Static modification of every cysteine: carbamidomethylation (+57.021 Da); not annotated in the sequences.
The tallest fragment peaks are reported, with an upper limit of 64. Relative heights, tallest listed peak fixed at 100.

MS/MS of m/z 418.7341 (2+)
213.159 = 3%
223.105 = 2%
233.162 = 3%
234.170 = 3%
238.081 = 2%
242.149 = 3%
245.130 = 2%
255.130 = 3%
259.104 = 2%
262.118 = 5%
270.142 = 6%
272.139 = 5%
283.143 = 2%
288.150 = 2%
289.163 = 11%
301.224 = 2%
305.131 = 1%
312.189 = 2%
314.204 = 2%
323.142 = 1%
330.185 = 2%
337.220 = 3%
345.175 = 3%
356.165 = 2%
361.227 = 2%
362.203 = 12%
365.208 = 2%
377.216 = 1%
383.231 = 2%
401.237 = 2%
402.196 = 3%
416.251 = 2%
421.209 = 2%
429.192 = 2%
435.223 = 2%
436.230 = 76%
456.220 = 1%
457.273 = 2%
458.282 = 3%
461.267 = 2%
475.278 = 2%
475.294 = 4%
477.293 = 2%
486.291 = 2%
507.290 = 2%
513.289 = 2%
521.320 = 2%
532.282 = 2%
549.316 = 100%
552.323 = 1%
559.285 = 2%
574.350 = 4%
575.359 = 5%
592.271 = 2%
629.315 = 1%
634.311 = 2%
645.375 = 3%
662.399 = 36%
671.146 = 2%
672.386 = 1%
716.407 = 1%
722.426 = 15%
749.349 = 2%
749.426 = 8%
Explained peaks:
- 289.163: y(3) +GGR
- 436.230: y(4) +F
- 549.316: y(5) +I
- 662.399: y(6) +I
- 749.426: y(7) +S
- 401.237: b(4)
- 272.139: y(3)-17
- 532.282: y(5)-17
- 645.375: y(6)-17
- 270.142: b(3)-18
- 383.231: b(4)-18
- 262.118: FGG internal
Candidate peptides:
1. SSIIFGGR | 0.99
Calculated mass: 835.4552 Da; Precursor mass error: -1.9 ppm; Backbone bonds with an ion: 5 of 7; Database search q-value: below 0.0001; Protein's organism: Flavobacterium johnsoniae; Neutral mass: 835.454 Da; Order not shown by the fragments: G6-R8

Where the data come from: Taxonomy: Flavobacterium johnsoniae. Sample details: medium: CYE medium. Peptides were produced with trypsin as the protease. MS/MS acquired on timsTOF Pro.